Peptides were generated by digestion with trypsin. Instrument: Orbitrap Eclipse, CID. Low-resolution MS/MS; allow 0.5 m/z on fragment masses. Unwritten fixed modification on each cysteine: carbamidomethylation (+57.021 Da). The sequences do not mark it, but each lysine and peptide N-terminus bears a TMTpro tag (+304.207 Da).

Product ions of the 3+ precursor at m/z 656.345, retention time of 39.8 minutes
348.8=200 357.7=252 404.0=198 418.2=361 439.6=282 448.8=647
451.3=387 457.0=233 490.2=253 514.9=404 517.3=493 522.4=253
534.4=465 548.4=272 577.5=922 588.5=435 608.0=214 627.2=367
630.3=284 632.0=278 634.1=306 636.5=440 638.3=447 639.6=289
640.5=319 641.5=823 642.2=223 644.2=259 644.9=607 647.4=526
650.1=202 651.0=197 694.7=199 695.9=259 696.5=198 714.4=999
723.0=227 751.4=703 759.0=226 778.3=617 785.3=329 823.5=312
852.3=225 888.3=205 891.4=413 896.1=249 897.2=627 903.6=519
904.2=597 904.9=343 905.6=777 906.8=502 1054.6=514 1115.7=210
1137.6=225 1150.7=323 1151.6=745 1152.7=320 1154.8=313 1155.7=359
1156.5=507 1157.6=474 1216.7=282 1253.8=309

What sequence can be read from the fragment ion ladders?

Precursor m/z 656.345 at 3+ works out to 1966.013 Da neutral mass.

For the y series, read from the C-terminus and start from water plus a proton (19.018):
y? 490.2: +471.2 = a gap (residues unknown)
y? 577.5: +87.3 = S
y? 714.4: +136.9 = H
y? 785.3: +70.9 = A
y? 1115.7: +330.4 = a gap (residues unknown)
y? 1216.7: +101.0 = T
MH+ - last y ion: 750.3 = a gap (residues unknown)

b ladder (N-terminus first), start = proton (1.007):
b1 418.2: +417.2 = L/I with the terminal +304.21
b2 517.3: +99.1 = V
b3 588.5: +71.2 = A
b4 751.4: +162.9 = Y
b5 852.3: +100.9 = T
b7 1054.6: +202.3 = perhaps A + M, or D + S, or T + T (order unknown)
b9 1253.8: +199.2 = perhaps A + Q (order unknown)

Given the precursor mass, the b ion at 1054.6 and the y ion at 785.3 break bonds that are 128.1 apart: Q

Reading, N- to C-terminus: LVAYT<gap 202.3>QAHS<gap 471.2> (unresolved stretches are given as masses). Any L could be I.

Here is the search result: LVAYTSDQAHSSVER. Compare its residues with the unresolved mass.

Gap 202.3 -> SD (202.059)
Gap 471.2 -> SVER (471.244)
Calculated mass 1966.008 Da; observed 1966.013 Da.

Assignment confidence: 0.99
Annotation: 357.7 y6^2 | 418.2 b1 | 490.2 y4 | 514.9 y9^2 | 517.3 b2 | 577.5 y5 | 588.5 b3 | 627.2 b9^2 | 695.9 b10^2 | 714.4 y6 | 751.4 b4 | 785.3 y7 | 852.3 b5 | 897.2 b14^2 | 1054.6 b7 | 1115.7 y10 | 1216.7 y11 | 1253.8 b9